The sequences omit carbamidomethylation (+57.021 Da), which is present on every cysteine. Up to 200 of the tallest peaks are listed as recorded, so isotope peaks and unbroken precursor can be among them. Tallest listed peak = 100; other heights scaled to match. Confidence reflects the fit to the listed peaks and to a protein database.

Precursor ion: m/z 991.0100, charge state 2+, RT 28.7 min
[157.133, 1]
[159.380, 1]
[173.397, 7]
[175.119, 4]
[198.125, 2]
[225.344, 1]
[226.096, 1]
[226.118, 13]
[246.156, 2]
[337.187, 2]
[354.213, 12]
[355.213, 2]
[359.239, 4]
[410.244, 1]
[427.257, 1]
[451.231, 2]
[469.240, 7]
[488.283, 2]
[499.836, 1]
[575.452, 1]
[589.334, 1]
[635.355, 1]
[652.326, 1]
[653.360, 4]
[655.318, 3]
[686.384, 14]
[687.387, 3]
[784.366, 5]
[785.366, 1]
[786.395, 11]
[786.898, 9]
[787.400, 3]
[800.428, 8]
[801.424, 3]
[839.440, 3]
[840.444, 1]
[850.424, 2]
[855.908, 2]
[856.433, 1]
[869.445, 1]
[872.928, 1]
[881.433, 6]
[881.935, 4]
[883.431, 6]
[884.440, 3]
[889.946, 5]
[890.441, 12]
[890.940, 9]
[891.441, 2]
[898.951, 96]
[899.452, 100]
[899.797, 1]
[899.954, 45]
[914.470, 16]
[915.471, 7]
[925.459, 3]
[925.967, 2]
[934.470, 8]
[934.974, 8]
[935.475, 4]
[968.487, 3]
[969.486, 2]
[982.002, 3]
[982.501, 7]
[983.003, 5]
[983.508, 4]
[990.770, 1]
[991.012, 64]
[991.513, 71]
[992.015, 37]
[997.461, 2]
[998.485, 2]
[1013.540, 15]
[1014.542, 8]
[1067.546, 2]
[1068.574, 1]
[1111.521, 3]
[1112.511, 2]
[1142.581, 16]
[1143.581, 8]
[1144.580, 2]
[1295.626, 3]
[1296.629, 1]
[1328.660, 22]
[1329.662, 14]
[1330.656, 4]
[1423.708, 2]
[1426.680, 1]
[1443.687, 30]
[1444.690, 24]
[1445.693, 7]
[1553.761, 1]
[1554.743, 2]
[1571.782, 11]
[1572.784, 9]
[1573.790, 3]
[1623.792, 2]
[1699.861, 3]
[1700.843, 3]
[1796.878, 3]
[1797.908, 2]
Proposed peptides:
- LAPQKDWEVNNPTELAR: 0.99
Modified residues: none
Monoisotopic mass: 1980.0065 Da
Matched intensity: 92%
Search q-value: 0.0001
Protein match: Catalase-peroxidase (katG, A0A0D8FQQ1)
Organism: Ferrimicrobium acidiphilum
Observed mass: 1980.005 Da
Assigned peaks: 157.13 a2, 175.12 y1, 198.13 int(PQ-CO), 226.12 int(PQ), 246.16 y2, 354.21 int(PQK), 355.21 int(PQK) 13C, 359.24 y3, 410.24 b4, 469.24 int(PQKD), 488.28 y4, 589.33 y5, 635.36 b6-H2O, 653.36 b6, 655.32 int(PQKDW), 686.38 y6, 687.39 y6 13C, 784.37 int(PQKDWE), 785.37 int(PQKDWE) 13C, 786.40 y13++, 786.90 y13++ 13C, 787.40 y13++ 13C2, 800.43 y7, 801.42 y7 13C, 839.44 b7, 840.44 b7 13C, 850.42 y14++, 889.95 y15-H2O++, 890.44 y15-NH3++, 890.94 y15-NH3++ 13C, 891.44 y15-NH3++ 13C2, 898.95 y15++, 899.45 y15++ 13C, 899.95 y15++ 13C2, 914.47 y8, 915.47 y8 13C, 925.46 y16-H2O++, 925.97 y16-H2O++ 13C, 934.47 y16++, 934.97 y16++ 13C, 935.48 y16++ 13C2, 968.49 b8, 969.49 b8 13C, 982.00 precursor-H2O++, 982.50 precursor-NH3++, 983.00 precursor-NH3++ 13C, 983.51 precursor-NH3++ 13C2, 991.01 precursor++, 991.51 precursor++ 13C, 992.02 precursor++ 13C2, 1013.54 y9, 1014.54 y9 13C, 1067.55 b9, 1142.58 y10, 1143.58 y10 13C, 1144.58 y10 13C2, 1328.66 y11, 1329.66 y11 13C, 1330.66 y11 13C2, 1443.69 y12, 1444.69 y12 13C, 1445.69 y12 13C2, 1553.76 y13-H2O, 1554.74 y13-NH3, 1571.78 y13, 1572.78 y13 13C, 1573.79 y13 13C2, 1796.88 y15

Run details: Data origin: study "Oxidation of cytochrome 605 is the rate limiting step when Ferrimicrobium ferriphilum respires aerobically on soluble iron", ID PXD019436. Sample source (organism): Ferrimicrobium acidiphilum DSM 19497. The sample: run type: fraction series; strain: DSM 19497; material: cells; fraction: basic reverse phase fraction 08. Digestion of the proteins employed trypsin. Recorded with HCD fragmentation (instrument: Orbitrap Fusion).